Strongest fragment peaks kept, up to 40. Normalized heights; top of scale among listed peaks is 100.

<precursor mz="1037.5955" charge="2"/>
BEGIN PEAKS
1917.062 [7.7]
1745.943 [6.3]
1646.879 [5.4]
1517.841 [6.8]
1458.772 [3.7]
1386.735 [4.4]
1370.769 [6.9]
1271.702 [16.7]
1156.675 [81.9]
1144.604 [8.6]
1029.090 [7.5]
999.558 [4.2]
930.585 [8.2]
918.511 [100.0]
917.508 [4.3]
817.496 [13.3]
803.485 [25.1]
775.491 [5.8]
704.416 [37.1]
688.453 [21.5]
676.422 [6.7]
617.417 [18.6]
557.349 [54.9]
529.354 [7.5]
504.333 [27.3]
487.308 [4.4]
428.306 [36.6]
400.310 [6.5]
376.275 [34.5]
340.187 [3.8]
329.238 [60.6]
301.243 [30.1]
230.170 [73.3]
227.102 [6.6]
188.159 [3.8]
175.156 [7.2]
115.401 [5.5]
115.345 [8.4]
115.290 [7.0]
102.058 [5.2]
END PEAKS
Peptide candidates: {"[TMT6plex]-VVEFVDPEIEALQK[TMT6plex]": "99%"}
Elemental formula: C90[13C]8H158N18[15N]2O28
Monoisotopic mass: 2073.1764 Da
Residues the ladder does not order: P7-E8
Peak identities:
227.102,internal-PE
230.170,tag ion
301.243,a1
329.238,b1
340.187,internal-PEI
376.275,y1
400.310,a2
428.306,b2
487.308,y2-17
504.333,y2
529.354,a3
557.349,b3
617.417,y3
676.422,a4
688.453,y4
704.416,b4
775.491,a5
803.485,b5
817.496,y5
918.511,b6
930.585,y6
1144.604,b8
1156.675,y8
1271.702,y9
1370.769,y10
1386.735,b10
1517.841,y11
1646.879,y12
1745.943,y13

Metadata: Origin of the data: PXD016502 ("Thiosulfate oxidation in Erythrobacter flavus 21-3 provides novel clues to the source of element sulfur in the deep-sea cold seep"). Sample: Qipengyuania flava. Recorded for this sample: strain: 21-3; genome: CP032228; material: cells; genotype: wild type; medium: 2216E marine broth in artificial seawater. The digestion used trypsin. Instrument used: Q Exactive Plus. Fragmentation used: HCD.